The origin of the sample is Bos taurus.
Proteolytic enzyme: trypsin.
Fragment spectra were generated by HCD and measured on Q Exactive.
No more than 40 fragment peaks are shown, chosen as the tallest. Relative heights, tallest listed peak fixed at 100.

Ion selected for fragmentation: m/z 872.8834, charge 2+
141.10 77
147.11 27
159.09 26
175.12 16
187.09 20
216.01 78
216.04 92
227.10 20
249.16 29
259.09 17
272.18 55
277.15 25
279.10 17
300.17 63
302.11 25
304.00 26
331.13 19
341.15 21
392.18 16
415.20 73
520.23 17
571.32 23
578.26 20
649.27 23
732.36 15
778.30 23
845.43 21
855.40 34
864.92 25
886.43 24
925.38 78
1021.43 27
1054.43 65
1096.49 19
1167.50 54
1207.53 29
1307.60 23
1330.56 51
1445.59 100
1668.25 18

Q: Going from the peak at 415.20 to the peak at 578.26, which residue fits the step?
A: With a residue mass of 163.06, tyrosine (Y) matches the gap of 163.06.

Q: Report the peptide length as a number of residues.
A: It has 13 residues.

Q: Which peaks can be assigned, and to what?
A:
y1	147.11
immonium W	159.09
YL-CO internal	249.16
EE internal	259.09
a2	272.18
YL internal	277.15
DY internal	279.10
b2	300.17
WD internal	302.11
DYL internal	392.18
b3	415.20
y4	520.23
b4	578.26
y5	649.27
y6	778.30
y7	925.38
y8	1054.43
b8	1096.49
y9	1167.50
b9-H2O	1207.53
y10	1330.56
y11	1445.59

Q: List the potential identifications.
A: IWDYLEFEEEEDK (0.99)